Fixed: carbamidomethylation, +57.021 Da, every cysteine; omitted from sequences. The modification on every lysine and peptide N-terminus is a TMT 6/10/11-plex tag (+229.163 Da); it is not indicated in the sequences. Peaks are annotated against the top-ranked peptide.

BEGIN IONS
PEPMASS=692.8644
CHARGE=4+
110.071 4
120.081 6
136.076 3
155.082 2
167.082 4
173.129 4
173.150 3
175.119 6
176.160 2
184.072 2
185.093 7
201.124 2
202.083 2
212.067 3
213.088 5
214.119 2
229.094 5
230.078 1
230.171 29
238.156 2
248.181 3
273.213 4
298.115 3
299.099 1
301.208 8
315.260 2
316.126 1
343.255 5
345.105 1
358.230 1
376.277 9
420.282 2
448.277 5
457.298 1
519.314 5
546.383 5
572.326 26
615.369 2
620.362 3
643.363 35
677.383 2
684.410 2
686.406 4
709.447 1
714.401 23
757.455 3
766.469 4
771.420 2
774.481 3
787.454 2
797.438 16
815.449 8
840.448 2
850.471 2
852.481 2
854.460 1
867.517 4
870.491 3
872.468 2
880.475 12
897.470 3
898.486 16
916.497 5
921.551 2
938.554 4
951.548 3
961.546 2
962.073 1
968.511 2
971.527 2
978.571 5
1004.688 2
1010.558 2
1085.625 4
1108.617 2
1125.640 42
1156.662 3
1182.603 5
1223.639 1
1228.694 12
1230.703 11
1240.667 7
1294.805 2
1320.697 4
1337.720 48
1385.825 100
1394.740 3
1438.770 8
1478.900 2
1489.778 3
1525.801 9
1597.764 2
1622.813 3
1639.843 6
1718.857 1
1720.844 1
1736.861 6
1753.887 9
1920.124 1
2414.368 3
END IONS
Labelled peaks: imm F = 120.08, int. TV-CO = 173.13, y1 = 175.12, int. NS-H2O = 184.07, int. PD-CO = 185.09, int. TV = 201.12, int. NS = 202.08, int. PD = 213.09, int. VN = 214.12, int. NN = 229.09, int. GGD = 230.08, tag ion = 230.17, int. NNS-H2O = 298.12, a1 = 315.26, int. NNS = 316.13, b1 = 343.26, b3 = 457.30, b4 = 572.33, a5 = 615.37, b5 = 643.36, a6 = 686.41, b6 = 714.40, y5-NH3 = 757.46, y5 = 774.48, a7 = 787.45, b7-H2O = 797.44, b7 = 815.45, b8-H2O = 898.49, b8 = 916.50, y6 = 921.55, y7-NH3 = 961.55, y7 = 978.57, y8-NH3 = 1108.62, y8 = 1125.64, y9-NH3 = 1223.64, y9 = 1240.67, y10-NH3 = 1320.70, y10 = 1337.72, y11 = 1438.77, y12 = 1525.80, y13-NH3 = 1622.81, y13 = 1639.84, y14-NH3 = 1736.86, y14 = 1753.89
Proposed peptides:
  IGGDAATTVNNSTPDFGFGGQKR (0.99)
Modifications: only the fixed ones; Chemical formula: C114[13C]8H192N32[15N]2O39; Calculated mass: 2767.4295 Da; Mass error: -0.4 ppm; Share of listed intensity explained: 58%; From protein: Far upstream element-binding protein 2 (KHSRP, Q92945); Location: 88-110; Organism: Homo sapiens; Neutral mass: 2767.428 Da; Residues the ladder does not order: G19-K22

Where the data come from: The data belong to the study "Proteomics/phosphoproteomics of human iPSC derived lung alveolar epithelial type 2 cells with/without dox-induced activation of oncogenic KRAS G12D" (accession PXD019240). Species sampled: Homo sapiens. Protease for the digest: trypsin. Source instrument: Q Exactive HF-X. Where isotope peaks gave a fragment's charge, it was converted to its singly charged m/z.